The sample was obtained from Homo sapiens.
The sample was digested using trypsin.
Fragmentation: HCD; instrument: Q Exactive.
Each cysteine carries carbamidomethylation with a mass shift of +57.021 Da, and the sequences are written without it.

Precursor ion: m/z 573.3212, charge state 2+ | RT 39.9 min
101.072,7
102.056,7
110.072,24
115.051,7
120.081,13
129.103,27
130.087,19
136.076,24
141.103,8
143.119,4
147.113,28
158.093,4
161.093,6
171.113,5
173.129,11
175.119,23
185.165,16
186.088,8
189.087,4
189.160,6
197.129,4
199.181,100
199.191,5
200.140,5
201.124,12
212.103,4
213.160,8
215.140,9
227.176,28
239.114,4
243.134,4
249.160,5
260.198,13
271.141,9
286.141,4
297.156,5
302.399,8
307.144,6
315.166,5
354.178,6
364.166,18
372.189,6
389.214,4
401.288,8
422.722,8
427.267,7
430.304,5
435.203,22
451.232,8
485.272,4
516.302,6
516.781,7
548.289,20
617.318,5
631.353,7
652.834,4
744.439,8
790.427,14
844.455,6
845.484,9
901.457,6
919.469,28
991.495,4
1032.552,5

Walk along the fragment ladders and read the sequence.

The neutral mass of the precursor (m/z 573.3212, 2+) is 1144.628 Da.

Take water plus a proton (19.018) as the start and read the y series from the C-terminus:
y1 147.113: +128.095 = K
y2 307.144: +160.031 = C(+57.02)
y3 364.166: +57.022 = G
y4 435.203: +71.037 = A
y5 548.289: +113.086 = L/I
y 790.427: +242.138 = a gap that could be E + L/I, or K + N
y 919.469: +129.042 = E
y 1032.552: +113.083 = L/I
Going from the last y ion to the whole peptide (MH+): 113.08 = L/I

So far the sequence reads LLE[242.138]LAGCK, with masses in place of the unread parts. L = Leu or Ile.

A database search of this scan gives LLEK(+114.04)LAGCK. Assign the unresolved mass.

Gap 242.138 -> K(+114.04) (242.138)
Whole peptide: calculated 1144.627 Da, measured 1144.628.

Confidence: very strong
Explained peaks:
  102.056 imm. E
  129.103 y1-18
  130.087 y1-17
  147.113 y1
  199.181 a2
  215.140 int. LE-28
  227.176 b2
  243.134 int. LE
  307.144 y2
  354.178 int. EK(+114.04)-18
  364.166 y3
  372.189 int. EK(+114.04)
  427.267 int. K(+114.04)LA
  435.203 y4
  451.232 y7-18^2
  485.272 int. LEK(+114.04)
  516.781 y8^2
  548.289 y5
  790.427 y6
  901.457 y7-18
  919.469 y7
  1032.552 y8